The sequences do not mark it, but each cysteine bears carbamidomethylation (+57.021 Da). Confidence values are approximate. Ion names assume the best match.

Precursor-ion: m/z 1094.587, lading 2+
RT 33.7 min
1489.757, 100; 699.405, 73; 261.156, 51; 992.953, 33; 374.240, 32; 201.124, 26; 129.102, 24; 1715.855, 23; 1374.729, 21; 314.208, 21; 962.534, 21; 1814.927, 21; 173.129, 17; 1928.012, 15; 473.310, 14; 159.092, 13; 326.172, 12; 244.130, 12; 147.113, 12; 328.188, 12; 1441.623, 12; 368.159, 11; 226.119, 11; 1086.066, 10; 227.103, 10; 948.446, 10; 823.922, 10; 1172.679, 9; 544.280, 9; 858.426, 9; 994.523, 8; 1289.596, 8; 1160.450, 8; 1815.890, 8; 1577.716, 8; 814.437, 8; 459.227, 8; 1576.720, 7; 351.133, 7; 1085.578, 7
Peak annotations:
y1 +K	147.113
y2 +N	261.156
y3 +I	374.240
y4 +V	473.310
y6 +PE	699.405
y7 +D	814.437
y14^2+	823.922
y17^2+ +LLD	994.523
b2 +TV	201.124
b3 +L	314.208
b8	962.534
b10 +PI	1172.679
b12 +SD	1374.729
b13 +D	1489.757
b15 +PE	1715.855
b15^2+	858.426
b16 +V	1814.927
b17 +I	1928.012
y1-18	129.102
y2-17	244.130
a2	173.129
parent-18^2+	1085.578
parent-17^2+	1086.066
int. PE	227.103
int. PEV	326.172
Suggested sequence: TVLLDYTRPISDDPEVINK, 0.90
Mods: none; Share of listed intensity explained: 77%; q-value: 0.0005; Residues the ladder does not order: T1-V2, L4-D5, Y6-R8, P9-I10, S11-D12, P14-E15

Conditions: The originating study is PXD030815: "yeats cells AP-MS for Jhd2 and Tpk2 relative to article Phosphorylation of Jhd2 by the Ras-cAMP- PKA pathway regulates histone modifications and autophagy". Derived from Saccharomyces cerevisiae. Conditions of this sample: material: affinity-purified protein complexes from cell lysate; medium: YPD rich medium; time: grown to OD600 1.0; extract: anti-FLAG or IgG bead affinity purification, on-bead trypsin digest. Digestion protease: trypsin. The instrument was Q Exactive HF, and the fragmentation method was HCD.